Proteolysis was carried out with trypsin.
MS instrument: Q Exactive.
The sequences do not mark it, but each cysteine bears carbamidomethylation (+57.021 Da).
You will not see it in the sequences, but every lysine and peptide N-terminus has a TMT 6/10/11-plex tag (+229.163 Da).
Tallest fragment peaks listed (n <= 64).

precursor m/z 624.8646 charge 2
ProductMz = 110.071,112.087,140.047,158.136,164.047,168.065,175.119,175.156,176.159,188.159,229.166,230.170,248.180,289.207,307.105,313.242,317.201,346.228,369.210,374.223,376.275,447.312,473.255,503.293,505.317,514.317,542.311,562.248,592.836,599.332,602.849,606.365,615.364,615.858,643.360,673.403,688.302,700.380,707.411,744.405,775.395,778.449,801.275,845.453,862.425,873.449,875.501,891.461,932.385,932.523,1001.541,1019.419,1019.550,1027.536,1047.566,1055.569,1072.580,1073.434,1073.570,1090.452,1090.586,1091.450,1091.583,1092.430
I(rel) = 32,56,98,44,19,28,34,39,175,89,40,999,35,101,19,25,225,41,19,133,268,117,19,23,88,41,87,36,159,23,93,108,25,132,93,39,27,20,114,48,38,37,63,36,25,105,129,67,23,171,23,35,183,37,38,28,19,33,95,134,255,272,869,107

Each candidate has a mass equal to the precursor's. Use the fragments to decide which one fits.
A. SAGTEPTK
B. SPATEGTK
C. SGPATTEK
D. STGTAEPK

C

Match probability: 99%
Fragment assignments: 230.170 (tag ion), 289.207 (a1), 317.201 (b1), 346.228 (a2), 374.223 (b2), 376.275 (y1), 505.317 (y2), 514.317 (a4), 542.311 (b4), 606.365 (y3), 615.364 (a5), 615.858 (p-H2O(2+)), 643.360 (b5), 707.411 (y4), 744.405 (b6), 778.449 (y5), 845.453 (a7), 873.449 (b7), 875.501 (y6), 932.523 (y7)